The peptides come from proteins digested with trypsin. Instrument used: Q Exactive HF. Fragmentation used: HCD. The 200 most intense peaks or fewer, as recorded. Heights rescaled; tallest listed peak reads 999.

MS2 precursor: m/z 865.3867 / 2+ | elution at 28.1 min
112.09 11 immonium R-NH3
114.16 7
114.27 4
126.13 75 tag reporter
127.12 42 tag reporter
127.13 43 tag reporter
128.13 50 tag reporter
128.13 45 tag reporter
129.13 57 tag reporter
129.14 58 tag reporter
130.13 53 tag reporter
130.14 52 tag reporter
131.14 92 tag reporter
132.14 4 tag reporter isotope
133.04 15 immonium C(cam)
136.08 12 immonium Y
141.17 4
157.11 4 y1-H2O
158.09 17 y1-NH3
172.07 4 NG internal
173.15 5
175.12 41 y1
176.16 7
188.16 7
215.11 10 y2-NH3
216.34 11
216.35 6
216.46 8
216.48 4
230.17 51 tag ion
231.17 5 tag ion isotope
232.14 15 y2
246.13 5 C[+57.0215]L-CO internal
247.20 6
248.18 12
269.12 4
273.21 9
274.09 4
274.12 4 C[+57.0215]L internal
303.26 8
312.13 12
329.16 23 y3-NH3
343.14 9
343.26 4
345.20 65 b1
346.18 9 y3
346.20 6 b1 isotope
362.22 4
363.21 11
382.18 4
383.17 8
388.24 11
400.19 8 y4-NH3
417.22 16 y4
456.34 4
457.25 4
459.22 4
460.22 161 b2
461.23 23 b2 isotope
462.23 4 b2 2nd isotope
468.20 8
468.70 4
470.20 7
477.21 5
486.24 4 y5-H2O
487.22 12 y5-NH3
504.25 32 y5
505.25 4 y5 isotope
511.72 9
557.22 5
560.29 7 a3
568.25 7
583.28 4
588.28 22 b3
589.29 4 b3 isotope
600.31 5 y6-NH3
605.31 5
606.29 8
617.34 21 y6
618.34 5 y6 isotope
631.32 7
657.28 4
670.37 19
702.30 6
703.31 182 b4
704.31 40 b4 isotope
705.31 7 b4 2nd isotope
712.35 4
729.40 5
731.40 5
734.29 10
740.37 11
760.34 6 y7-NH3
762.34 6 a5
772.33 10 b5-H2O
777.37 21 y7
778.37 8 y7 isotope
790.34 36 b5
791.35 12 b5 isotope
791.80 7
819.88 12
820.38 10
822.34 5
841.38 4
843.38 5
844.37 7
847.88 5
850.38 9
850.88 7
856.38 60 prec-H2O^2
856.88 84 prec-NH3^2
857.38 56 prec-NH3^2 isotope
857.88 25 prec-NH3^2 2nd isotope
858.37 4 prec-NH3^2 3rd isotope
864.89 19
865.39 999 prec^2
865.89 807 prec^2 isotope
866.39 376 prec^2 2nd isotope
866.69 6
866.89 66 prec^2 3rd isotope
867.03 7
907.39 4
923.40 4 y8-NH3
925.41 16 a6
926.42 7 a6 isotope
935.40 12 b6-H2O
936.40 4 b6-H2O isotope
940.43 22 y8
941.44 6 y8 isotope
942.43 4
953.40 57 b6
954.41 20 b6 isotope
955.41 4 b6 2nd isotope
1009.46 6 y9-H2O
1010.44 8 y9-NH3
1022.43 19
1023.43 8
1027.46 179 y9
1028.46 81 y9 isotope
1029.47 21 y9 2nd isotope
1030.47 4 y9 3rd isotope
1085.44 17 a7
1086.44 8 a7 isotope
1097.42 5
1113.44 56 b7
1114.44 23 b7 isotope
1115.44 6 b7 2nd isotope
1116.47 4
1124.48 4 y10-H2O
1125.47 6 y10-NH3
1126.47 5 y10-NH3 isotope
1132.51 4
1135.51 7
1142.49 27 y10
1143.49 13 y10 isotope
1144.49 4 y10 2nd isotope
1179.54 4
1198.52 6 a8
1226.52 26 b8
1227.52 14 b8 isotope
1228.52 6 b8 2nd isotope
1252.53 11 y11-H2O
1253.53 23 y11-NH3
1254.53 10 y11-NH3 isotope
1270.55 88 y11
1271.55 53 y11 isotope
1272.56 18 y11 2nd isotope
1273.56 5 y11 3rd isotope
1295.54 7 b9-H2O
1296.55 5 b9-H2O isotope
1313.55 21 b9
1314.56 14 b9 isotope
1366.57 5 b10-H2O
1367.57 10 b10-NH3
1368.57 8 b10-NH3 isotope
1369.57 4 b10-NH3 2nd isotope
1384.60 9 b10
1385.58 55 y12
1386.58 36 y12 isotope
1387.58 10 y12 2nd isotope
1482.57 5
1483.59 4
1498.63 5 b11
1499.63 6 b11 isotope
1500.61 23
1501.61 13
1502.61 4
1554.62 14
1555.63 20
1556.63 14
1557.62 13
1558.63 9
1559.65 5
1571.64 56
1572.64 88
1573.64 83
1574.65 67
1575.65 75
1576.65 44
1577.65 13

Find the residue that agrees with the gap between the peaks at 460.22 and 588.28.
A gap of 128.06 fits glutamine (Q), residue mass 128.06.

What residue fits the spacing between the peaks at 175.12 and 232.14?
The gap is 57.02, which matches glycine (G), residue mass 57.02.

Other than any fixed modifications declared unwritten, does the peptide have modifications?
Yes (a TMT 6/10/11-plex tag on the N-terminus and carbamidomethylation on C7).

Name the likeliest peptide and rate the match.
[+229.1629]-DDQDSYC[+57.0215]LSANGR
Certainty: 99%